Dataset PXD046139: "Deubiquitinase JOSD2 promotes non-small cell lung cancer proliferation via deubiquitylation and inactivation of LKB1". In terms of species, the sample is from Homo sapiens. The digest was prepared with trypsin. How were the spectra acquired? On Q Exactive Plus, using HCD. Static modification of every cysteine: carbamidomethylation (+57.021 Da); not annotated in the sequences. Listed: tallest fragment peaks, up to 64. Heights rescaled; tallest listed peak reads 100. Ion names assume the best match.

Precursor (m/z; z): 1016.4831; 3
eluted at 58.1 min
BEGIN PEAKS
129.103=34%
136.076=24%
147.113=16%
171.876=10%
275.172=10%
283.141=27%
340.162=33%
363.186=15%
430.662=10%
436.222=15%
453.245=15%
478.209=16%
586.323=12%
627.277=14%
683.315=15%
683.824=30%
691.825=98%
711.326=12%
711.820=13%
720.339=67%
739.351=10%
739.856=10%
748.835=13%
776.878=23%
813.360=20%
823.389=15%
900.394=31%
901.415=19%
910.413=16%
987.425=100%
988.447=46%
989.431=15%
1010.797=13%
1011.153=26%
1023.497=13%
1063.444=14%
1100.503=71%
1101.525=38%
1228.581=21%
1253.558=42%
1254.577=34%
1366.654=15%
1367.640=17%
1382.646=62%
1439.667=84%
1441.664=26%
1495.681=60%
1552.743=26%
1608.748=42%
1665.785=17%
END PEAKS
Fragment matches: 147.113 (y1 +K); 363.186 (y3 +SE); 478.209 (y4 +D); 813.360 (y7 +STF); 900.394 (y8 +S); 987.425 (y9 +S); 1100.503 (y10 +L); 1228.581 (y11 +Q); 1382.646 (y13 +PG); 691.825 (y13++); 1439.667 (y14 +G); 720.339 (y14++); 1552.743 (y15 +I); 776.878 (y15++); 823.389 (b7); 910.413 (b8 +S); 1023.497 (b9 +L); 1253.558 (b11 +DD); 627.277 (b11++); 1366.654 (b12 +L); 683.824 (b12++); 1495.681 (b13 +E); 1608.748 (b14 +I); 1665.785 (b15 +G); 129.103 (y1-H2O); 683.315 (y13-NH3++); 711.326 (y14-H2O++); 711.820 (y14-NH3++); 739.351 (b13-H2O++); 901.415 (b17-H2O++); 1010.797 (parent-NH3+++); 283.141 (internal PGQ); 340.162 (internal GPGQ); 136.076 (imm. Y); 739.856 (b13-H2O++ M+1)
Matches:
1. KISEN[+0.9840]SYSLDDLEIGPGQLSSSTFDSEK (0.90)
Chemical formula: C130H203N31O53; Precursor mass error: +4.3 ppm; Bond coverage: 16 of 27; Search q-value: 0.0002; From protein: LIM domain and actin-binding protein 1 (LIMA1, Q9UHB6); Protein positions: 223-250; Observed mass: 3046.427 Da; Residues the ladder does not order: K1-Y7, P16-G17, S22-F24, S26-E27